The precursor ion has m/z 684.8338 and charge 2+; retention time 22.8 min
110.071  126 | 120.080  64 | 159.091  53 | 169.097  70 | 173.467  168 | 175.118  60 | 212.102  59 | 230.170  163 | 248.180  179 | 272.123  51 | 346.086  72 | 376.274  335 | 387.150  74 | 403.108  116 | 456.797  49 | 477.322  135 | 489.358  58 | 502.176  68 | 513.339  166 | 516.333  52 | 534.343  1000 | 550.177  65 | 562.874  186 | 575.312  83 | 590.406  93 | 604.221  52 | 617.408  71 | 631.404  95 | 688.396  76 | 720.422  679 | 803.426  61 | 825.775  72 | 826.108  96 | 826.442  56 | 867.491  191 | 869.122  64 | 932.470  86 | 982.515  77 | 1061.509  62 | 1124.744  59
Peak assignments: [(376.27, "y1 +K(+229.16)"), (477.32, "y2 +T"), (534.34, "y3 +G"), (720.42, "y4 +W"), (867.49, "y5 +F"), (982.52, "y6 +D"), (272.12, "b3 +VGD"), (387.15, "b4 +D"), (502.18, "b5 +D"), (516.33, "y3-H2O"), (346.09, "internal-DDD"), (403.11, "internal-GDDD"), (120.08, "immonium F"), (159.09, "immonium W"), (230.17, "tag ion")]
Proposed sequence: VGDDDFWGTK(+229.16) (near certain, 99%)
Monoisotopic mass: 1367.6560 Da | Matched intensity: 59% | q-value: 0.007 | From protein: lytic cellulose monooxygenase (C4-dehydrogenating) (CTHT_0022130, G0S408) | Location: 137-146 | Species: Chaetomium thermophilum | Stretches of unproven order: V1-D3

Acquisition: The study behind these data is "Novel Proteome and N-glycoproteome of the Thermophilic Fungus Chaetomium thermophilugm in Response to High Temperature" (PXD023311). The sample was obtained from Thermochaetoides thermophila. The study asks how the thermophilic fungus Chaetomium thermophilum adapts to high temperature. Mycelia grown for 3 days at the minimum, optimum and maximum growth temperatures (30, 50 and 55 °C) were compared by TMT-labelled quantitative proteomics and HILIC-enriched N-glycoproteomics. Experimental condition: strain: CGMCC 3.17990; material: mycelium; medium: CCM medium; time: 3 days growth; temperature: 30, 50 and 55 °C mixed in one TMT set; fraction: 2. The digest was prepared with trypsin. The instrument in this experiment was Q Exactive Plus; ions were fragmented by HCD.